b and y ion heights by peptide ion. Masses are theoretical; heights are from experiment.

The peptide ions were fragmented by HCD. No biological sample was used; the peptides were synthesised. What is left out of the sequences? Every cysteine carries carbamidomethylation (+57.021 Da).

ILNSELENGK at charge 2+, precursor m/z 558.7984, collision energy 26
147.113=1.0(y1)  204.134=2.0(y2)
227.175=39.0(b2)  318.177=6.0(y3)
341.218=7.0(b3)  428.250=2.0(b4)
445.714=4.0(y8++)  447.220=7.0(y4)
502.256=10.0(y9++)  557.293=2.0(b5)
560.304=12.0(y5)  689.346=9.0(y6)
776.378=22.0(y7)  890.421=100.0(y8)
1003.505=22.0(y9)

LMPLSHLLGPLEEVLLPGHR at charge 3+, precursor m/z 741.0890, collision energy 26
175.119=8.8(y1)  233.630=10.0(y4++)
245.132=17.5(b2)  290.172=2.5(y5++)
346.714=1.2(y6++)  369.199=2.5(y3)
396.248=1.2(y7++)  455.269=2.5(b4)
466.252=100.0(y4)  525.291=6.2(y9++)
530.305=2.5(b10++)  579.336=45.0(y5)
630.359=5.0(y11++)  651.368=8.8(b12++)
658.870=7.5(y12++)  692.420=52.5(y6)
715.889=31.2(b13++)  765.423=28.8(b14++)
791.489=13.7(y7)  821.965=11.2(b15++)
840.483=5.0(y15++)  878.508=2.5(b16++)
905.528=13.7(b8)  920.531=12.5(y8)
940.541=5.0(y17++)  962.549=8.8(b9)
989.068=51.3(y18++)  1049.574=7.5(y9)
1172.686=6.2(b11)  1301.729=2.5(b12)
1316.732=2.5(y12)  1430.771=7.5(b13)
1529.840=2.5(b14)

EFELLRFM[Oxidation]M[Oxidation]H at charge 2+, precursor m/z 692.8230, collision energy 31
156.077=100.0(y1)  277.118=35.0(b2)
303.112=20.0(y2)  406.161=50.0(b3)
450.148=10.0(y3)  490.246=14.0(y7++)
519.245=7.0(b4)  554.768=22.0(y8++)
597.216=14.0(y4)  628.302=24.0(y9++)
753.317=25.0(y5)  788.430=29.0(b6)
866.401=27.0(y6)  935.499=11.0(b7)
979.485=20.0(y7)  1082.534=17.0(b8)
1108.528=18.0(y8)  1229.569=21.0(b9)

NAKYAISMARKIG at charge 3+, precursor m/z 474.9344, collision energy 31
186.087=18.0(b2)  189.123=8.0(y2)
272.682=3.0(y5++)  274.645=3.0(b5++)
314.182=5.0(b3)  317.218=2.0(y3)
331.187=1.0(b6++)  338.202=10.0(y6++)
374.703=4.0(b7++)  381.718=41.0(y7++)
438.260=25.0(y8++)  473.319=8.0(y4)
473.779=34.0(y9++)  477.246=12.0(b4)
544.357=43.0(y5)  548.283=63.0(b5)
553.792=2.0(b10++)  555.310=82.0(y10++)
617.840=16.0(b11++)  619.358=71.0(y11++)
654.876=28.0(y12++)  661.367=12.0(b6)
674.382=1.0(b12++)  675.397=38.0(y6)
748.399=10.0(b7)  762.429=100.0(y7)
875.513=14.0(y8)  946.550=12.0(y9)
1109.614=5.0(y10)

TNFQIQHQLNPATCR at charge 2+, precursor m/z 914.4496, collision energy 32
175.119=5.9(y1)  216.098=47.1(b2)
335.150=11.8(y2)  363.166=33.3(b3)
436.197=5.9(y3)  491.225=35.3(b4)
548.769=9.8(y9++)  604.287=88.2(y5)
669.341=3.9(y11++)  718.330=45.1(y6)
733.370=7.8(y12++)  806.904=19.6(y13++)
831.414=45.1(y7)  869.426=21.6(b7)
959.473=64.7(y8)  997.485=21.6(b8)
1096.532=100.0(y9)  1110.569=11.8(b9)
1224.612=96.1(b10)  1337.674=37.3(y11)
1465.733=13.7(y12)

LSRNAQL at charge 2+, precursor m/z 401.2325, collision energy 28
132.102=47.5(y1)  201.123=7.5(b2)
260.160=3.8(y2)  271.656=20.0(b5++)
335.685=16.2(b6++)  357.224=5.0(b3)
471.267=22.5(b4)  542.305=66.3(b5)
601.342=11.2(y5)  670.363=100.0(b6)
688.374=52.5(y6)

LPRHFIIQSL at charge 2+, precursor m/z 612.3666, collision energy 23
132.102=4.0(y1)  219.134=12.0(y2)
326.190=2.0(b5++)  347.193=21.0(y3)
367.245=2.0(b3)  382.732=11.0(b6++)
439.274=14.0(b7++)  460.277=9.0(y4)
503.303=100.0(b8++)  504.304=4.0(b4)
546.819=55.0(b9++)  555.825=13.0(y9++)
573.361=1.0(y5)  651.373=11.0(b5)
720.429=2.0(y6)  764.457=38.0(b6)
857.488=2.0(y7)  877.541=49.0(b7)
1005.599=17.0(b8)  1013.589=1.0(y8)
1110.642=2.0(y9)

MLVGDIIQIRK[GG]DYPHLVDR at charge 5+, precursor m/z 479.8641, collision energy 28
175.119=9.0(y1)  245.132=19.0(b2)
320.182=8.0(y5++)  344.200=4.0(b3)
368.709=9.0(y6++)  389.214=6.0(y3)
450.240=15.0(y7++)  461.271=2.0(b11+++)
471.585=3.0(y10+++)  502.298=12.0(y4)
509.279=21.0(y11+++)  516.249=26.0(b5)
551.966=100.0(y12+++)  589.660=71.0(y13+++)
627.355=17.0(y14+++)  629.333=13.0(b6)
639.357=8.0(y5)  665.697=11.0(y15+++)
684.704=46.0(y16+++)  717.727=4.0(y17+++)
736.410=8.0(y6)  755.422=5.0(y18+++)
763.415=3.0(y11++)  827.445=8.0(y12++)
883.987=3.0(y13++)

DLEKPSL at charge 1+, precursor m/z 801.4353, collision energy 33
132.102=3.1(y1)  219.134=5.2(y2)
229.118=100.0(b2)  316.187=72.2(y3)
358.161=49.5(b3)  444.282=46.4(y4)
486.256=7.2(b4)  573.324=7.2(y5)
583.309=17.5(b5)  670.341=6.2(b6)
686.408=5.2(y6)

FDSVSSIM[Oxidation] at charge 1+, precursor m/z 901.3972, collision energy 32
166.053=100.0(y1)  263.103=27.0(b2)
279.137=57.0(y2)  350.135=38.0(b3)
366.169=11.0(y3)  449.203=7.0(b4)
453.201=19.0(y4)  536.235=3.0(b5)

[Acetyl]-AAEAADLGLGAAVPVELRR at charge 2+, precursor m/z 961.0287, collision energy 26
175.119=6.0(y1)  314.135=3.0(b3)
385.172=7.0(b4)  444.304=6.0(y3)
456.209=4.0(b5)  571.236=5.0(b6)
619.372=3.0(y12++)  675.914=100.0(y13++)
684.320=4.0(b7)  741.341=5.0(b8)
769.468=5.0(y6)  804.465=15.0(y16++)
854.425=3.0(b9)  904.505=2.0(y18++)
911.447=3.0(b10)  982.484=2.0(b11)
1053.521=3.0(b12)  1067.632=3.0(y10)
1746.938=2.0(b18)